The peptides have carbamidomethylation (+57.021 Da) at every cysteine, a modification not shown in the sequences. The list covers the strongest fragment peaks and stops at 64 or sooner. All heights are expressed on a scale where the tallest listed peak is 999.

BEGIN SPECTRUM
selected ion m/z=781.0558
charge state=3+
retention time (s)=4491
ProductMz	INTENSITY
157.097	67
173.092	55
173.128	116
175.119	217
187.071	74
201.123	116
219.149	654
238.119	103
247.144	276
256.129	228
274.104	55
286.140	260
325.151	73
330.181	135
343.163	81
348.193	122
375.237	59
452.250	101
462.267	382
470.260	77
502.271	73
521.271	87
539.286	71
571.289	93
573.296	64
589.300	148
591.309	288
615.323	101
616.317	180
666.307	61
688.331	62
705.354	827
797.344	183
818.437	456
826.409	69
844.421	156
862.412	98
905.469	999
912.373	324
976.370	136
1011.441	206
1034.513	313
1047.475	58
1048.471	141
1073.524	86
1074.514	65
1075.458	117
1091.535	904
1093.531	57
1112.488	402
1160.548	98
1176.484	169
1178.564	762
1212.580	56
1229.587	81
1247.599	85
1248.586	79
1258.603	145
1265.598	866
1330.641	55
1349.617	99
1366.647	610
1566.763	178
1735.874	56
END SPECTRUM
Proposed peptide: FVTATSPASLTSSGESLNESTVR
Probability correct: 0.99
Also possible: none
Mods: none; Calculated mass: 2340.1445 Da; Share of listed intensity explained: 76%; Backbone bonds with an ion: 15 of 22; Protein match: 2-oxoglutarate dehydrogenase, mitochondrial (g.20848, A0A1B6EUW2); Protein positions: 94-116; Observed mass: 2340.146 Da; Order not fixed by the main ion series: F1-V2, A4-A8, S9-L10, T21-V22
Peak assignments:
- 173.092: int. TA
- 173.128: int. VT-CO
- 175.119: y1
- 187.071: int. GE
- 201.123: int. VT
- 219.149: a2
- 238.119: int. SPA-H2O
- 247.144: b2
- 256.129: int. SPA
- 274.104: int. SGE
- 286.140: int. TSP
- 330.181: b3-H2O
- 343.163: int. SPAS
- 348.193: b3
- 375.237: y3
- 462.267: y4
- 470.260: int. PASLT
- 502.271: b5-H2O
- 573.296: y5-H2O
- 589.300: b6-H2O
- 591.309: y5
- 688.331: y6-NH3
- 705.354: y6
- 818.437: y7
- 844.421: b9-H2O
- 905.469: y8
- 1034.513: y9
- 1073.524: y10-H2O
- 1074.514: y10-NH3
- 1091.535: y10
- 1160.548: y11-H2O
- 1178.564: y11
- 1247.599: y12-H2O
- 1265.598: y12
- 1349.617: y13-NH3
- 1366.647: y13
- 1566.763: y15

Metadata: Experimental condition: organism: Cuerna striata; material: spermatostyles (pooled from several males); extract: SDS-PAGE gel slice, in-gel tryptic digest; fraction: gel slice 3. Cleaved with trypsin. Analysis was carried out on Orbitrap Fusion Lumos.